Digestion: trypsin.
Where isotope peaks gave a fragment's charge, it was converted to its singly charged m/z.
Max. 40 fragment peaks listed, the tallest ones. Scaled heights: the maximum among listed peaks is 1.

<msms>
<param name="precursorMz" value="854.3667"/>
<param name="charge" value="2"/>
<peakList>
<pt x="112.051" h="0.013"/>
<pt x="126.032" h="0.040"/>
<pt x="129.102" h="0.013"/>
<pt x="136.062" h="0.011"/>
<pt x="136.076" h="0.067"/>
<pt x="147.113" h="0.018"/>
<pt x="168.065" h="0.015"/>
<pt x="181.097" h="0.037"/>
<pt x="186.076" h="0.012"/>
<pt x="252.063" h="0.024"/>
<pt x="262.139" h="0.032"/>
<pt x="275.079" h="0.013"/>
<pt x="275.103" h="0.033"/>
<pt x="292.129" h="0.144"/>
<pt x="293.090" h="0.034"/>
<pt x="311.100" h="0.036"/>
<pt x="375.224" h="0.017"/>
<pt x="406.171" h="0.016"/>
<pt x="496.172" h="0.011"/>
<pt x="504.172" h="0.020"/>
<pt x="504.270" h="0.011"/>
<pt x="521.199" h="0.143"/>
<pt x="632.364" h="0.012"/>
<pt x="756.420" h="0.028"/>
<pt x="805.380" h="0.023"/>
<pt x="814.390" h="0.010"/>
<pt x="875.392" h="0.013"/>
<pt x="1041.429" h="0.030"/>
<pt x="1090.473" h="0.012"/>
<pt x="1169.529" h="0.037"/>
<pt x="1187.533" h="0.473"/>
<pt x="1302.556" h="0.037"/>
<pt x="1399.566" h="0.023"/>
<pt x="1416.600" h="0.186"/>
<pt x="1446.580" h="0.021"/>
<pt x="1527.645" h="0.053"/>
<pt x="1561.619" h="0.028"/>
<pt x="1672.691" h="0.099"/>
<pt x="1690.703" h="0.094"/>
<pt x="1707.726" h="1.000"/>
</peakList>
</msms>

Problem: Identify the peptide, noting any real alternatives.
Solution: YQNDPSQY[+79.9663]KELDK (prob. 0.99)

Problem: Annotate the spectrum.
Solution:
precursor: 1707.726
y9: 1187.533
y11: 1416.600
b2: 292.129
b4: 521.199
imm Y: 136.076
y12-NH3: 1527.645
y10: 1302.556
y9-H2O: 1169.529
b2-NH3: 275.103
y2: 262.139
b12: 1561.619
precursor-H3PO4^2+: 805.380
y11-NH3: 1399.566
b11: 1446.580
b4-NH3: 504.172
y1: 147.113
y3: 375.224
b3: 406.171
y1-H2O: 129.102
y6: 875.392
y5: 632.364
y8: 1090.473
y4: 504.270

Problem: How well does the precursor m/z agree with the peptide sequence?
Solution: Calculated m/z 854.3667 implies an error of 0.0 ppm.

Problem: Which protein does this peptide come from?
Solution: Tyrosine-protein kinase (A0A913YB70), residues 497 to 509.

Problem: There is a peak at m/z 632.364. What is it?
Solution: mz=632.364; ion=y5; description=the last 5 residues (KELDK), charge 1+

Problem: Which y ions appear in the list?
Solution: y1, y2, y3, y4, y5, y6, y8, y9, y10 and y11.